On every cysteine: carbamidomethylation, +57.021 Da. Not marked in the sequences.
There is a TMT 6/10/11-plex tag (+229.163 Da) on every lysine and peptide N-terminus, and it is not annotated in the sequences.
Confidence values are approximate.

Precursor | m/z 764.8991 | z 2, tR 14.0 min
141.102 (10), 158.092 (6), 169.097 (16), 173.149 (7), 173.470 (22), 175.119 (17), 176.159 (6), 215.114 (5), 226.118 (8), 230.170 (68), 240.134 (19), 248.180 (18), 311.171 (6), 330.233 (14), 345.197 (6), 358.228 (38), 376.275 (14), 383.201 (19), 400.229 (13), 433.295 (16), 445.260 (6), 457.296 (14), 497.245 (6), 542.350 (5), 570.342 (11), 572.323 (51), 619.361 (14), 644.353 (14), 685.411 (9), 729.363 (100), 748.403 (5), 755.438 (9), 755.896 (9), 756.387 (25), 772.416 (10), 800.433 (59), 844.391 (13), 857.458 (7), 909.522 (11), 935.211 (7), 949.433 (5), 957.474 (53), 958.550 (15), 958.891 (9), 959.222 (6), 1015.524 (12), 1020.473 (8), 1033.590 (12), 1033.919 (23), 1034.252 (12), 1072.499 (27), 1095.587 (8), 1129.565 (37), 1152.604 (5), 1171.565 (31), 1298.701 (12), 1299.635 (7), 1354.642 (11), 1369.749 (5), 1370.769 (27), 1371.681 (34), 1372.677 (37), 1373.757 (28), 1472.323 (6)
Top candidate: QVDLDGTGNPAGR
Posterior probability: 99%
Other possibilities: none in contention
Chemical formula: C60[13C]4H106N19[15N]O23 | Calculated monoisotopic mass: 1527.7844 Da | Explained intensity: 58% | Cleavages seen: 9 of 12 | Protein: Helicase-like protein (CTHT_0012690, G0S184) | Protein's organism: Chaetomium thermophilum | Stretches of unproven order: T7-G8, P10-G12
Interpreted peaks:
141.102: internal-PA-CO
158.092: y1-NH3
169.097: internal-PA
175.119: y1
215.114: y2-NH3
226.118: internal-PAG
230.170: cleaved tag
330.233: a1
358.228: b1
383.201: y4-NH3
400.229: y4
457.296: b2
497.245: y5-NH3
572.323: b3
685.411: b4
729.363: y8
755.896: precursor-H2O^2+
756.387: precursor-NH3^2+
800.433: b5
844.391: y9
857.458: b6
957.474: y10
1015.524: b8
1072.499: y11
1129.565: b9
1171.565: y12

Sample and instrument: The sample derives from Thermochaetoides thermophila. Experimental condition: strain: CGMCC 3.17990; material: mycelium; medium: CCM medium; time: 3 days growth; temperature: 30, 50 and 55 °C mixed in one TMT set; fraction: 9. The proteins were cleaved with trypsin. Recorded with HCD fragmentation (instrument: Q Exactive Plus).